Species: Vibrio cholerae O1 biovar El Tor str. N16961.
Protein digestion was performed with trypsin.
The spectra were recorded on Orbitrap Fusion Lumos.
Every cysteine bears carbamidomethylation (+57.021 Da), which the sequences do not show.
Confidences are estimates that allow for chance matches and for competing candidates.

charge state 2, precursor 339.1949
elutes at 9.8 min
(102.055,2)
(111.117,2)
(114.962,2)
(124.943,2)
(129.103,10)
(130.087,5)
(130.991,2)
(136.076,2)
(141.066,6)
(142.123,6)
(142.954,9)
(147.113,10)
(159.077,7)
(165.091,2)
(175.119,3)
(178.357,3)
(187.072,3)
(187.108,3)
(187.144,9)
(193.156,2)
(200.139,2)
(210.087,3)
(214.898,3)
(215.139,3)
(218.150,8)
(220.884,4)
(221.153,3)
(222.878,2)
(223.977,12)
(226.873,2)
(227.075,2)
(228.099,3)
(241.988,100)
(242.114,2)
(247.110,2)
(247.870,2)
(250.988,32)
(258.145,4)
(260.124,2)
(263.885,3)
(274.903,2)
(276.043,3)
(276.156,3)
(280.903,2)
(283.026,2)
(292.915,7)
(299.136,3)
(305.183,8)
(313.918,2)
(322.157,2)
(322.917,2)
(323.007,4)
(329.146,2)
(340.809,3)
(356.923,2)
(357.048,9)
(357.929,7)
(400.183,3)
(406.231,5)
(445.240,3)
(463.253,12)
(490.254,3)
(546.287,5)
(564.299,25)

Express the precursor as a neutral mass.
The expression (m/z − 1.00728) × 2 evaluates to 676.375 Da.

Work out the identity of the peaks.
y1-H2O 129.103 | y1-NH3 130.087 | y1 147.113 | a2 187.144 | y2-H2O 200.139 | b2 215.139 | y2 218.150 | internal TGT-H2O 242.114 | internal TGT 260.124 | y3 305.183 | y4 406.231 | y5-H2O 445.240 | y5 463.253 | y6-H2O 546.287 | y6 564.299

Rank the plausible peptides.
ITGTSAK [confident, 99%]

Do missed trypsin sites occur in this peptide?
The peptide contains none.

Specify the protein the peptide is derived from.
Small ribosomal subunit protein bS18 (rpsR, Q9KUZ0), residues 44 to 50.

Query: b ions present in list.
b2.